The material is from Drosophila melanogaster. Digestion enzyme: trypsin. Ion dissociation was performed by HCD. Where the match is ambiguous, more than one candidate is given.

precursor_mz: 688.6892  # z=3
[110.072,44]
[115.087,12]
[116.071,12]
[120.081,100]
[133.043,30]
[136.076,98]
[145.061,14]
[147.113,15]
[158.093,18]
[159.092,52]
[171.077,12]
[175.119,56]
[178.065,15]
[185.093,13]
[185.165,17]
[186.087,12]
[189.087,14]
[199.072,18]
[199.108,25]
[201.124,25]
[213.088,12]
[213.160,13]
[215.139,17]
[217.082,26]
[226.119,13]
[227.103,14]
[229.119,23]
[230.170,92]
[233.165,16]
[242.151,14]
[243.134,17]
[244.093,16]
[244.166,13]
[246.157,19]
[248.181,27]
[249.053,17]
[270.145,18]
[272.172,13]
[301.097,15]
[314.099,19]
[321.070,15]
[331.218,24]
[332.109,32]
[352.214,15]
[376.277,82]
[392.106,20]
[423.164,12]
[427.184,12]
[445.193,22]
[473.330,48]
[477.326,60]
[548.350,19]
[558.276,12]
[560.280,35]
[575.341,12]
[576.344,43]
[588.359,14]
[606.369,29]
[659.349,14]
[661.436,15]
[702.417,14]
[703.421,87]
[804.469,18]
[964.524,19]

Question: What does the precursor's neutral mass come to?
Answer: It is 2063.046 Da, since (m/z − 1.00728) × 3 gives that value.

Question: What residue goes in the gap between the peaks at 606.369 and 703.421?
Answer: Gap 97.052: proline (P), residue mass 97.053.

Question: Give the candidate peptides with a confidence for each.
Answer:
  ESDLIVVC(cam)C(cam)ALTPETK(tmt), 99%

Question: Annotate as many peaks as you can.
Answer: 376.28 = y1, 477.33 = y2, 606.37 = y3, 703.42 = y4, 352.21 = y4++, 804.47 = y5, 217.08 = b2, 332.11 = b3, 445.19 = b4, 558.28 = b5, 588.36 = y3-H2O, 199.07 = b2-H2O, 314.10 = b3-H2O, 427.18 = b4-H2O, 189.09 = a2, 392.11 = int. C(cam)C(cam)A, 133.04 = C(cam) immonium, 230.17 = intact tag

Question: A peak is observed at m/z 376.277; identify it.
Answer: The identity of the m/z 376.277 peak is y1: the last residue (K), charge 1+.

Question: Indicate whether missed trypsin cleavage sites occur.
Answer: Count: 0.

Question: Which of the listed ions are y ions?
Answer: y1, y2, y3, y4 and y5.

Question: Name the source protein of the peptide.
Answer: Glyoxylate reductase/hydroxypyruvate reductase (CG1236, Q8MR05), residues 242 to 257; the same sequence is also encoded elsewhere (other genes: 1).